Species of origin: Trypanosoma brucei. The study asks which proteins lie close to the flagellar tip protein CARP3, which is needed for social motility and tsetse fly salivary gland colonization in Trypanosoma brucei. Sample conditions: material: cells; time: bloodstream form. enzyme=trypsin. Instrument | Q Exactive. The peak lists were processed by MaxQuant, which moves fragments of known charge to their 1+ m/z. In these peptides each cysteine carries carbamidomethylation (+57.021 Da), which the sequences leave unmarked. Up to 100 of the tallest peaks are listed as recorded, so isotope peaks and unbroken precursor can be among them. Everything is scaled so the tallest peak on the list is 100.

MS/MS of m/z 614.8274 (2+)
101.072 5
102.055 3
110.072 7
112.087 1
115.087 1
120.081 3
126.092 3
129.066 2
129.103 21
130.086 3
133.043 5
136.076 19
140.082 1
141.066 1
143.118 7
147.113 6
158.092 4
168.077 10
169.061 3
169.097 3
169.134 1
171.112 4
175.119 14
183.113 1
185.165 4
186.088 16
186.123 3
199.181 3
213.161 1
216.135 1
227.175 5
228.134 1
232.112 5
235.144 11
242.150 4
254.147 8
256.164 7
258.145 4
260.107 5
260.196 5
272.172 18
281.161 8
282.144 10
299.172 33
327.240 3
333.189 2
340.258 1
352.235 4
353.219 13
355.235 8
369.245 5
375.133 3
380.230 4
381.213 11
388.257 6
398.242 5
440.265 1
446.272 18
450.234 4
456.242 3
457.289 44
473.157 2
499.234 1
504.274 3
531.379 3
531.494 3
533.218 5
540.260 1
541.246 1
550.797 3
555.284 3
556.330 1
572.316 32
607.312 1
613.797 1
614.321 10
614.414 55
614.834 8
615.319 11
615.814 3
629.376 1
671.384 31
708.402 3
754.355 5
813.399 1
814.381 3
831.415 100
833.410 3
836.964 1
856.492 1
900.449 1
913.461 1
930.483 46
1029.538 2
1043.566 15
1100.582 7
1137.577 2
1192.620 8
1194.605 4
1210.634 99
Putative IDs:
1. QGLVCVDGKPR | near certain
Chemical formula: C51H89N17O16S
Calculated monoisotopic mass: 1227.6394 Da
Matched intensity: 53%
Backbone bonds with an ion: 9 of 10
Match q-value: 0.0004
Residues whose order the peaks leave open: G8-K9
Interpreted peaks:
* 831.415 = y7
* 930.483 = y8
* 457.289 = y4
* 299.172 = b3
* 572.316 = y5
* 671.384 = y6
* 272.172 = y2
* 186.088 = b2
* 1043.566 = y9
* 175.119 = y1
* 381.213 = b4-NH3
* 168.077 = b2-H2O
* 282.144 = b3-NH3
* 281.161 = b3-H2O
* 143.118 = int GL-CO
* 1100.582 = y10
* 754.355 = b7-H2O
* 101.072 = a1
* 232.112 = int VC-CO
* 133.043 = imm(C(cam))
* 260.107 = int VC
* 398.242 = b4
* 185.165 = int LV-CO
* 158.092 = a2
* 380.230 = b4-H2O
* 171.112 = int GL
* 550.797 = y10++
* 814.381 = y7-NH3
* 186.123 = int GK
* 169.061 = b2-NH3
* 375.133 = int CVD
* 555.284 = y5-NH3
* 540.260 = b5-H2O
* 213.161 = int LV
* 440.265 = y4-NH3
* 541.246 = b5-NH3
* 913.461 = y8-NH3
* 813.399 = y7-H2O
* 112.087 = imm(R-NH3)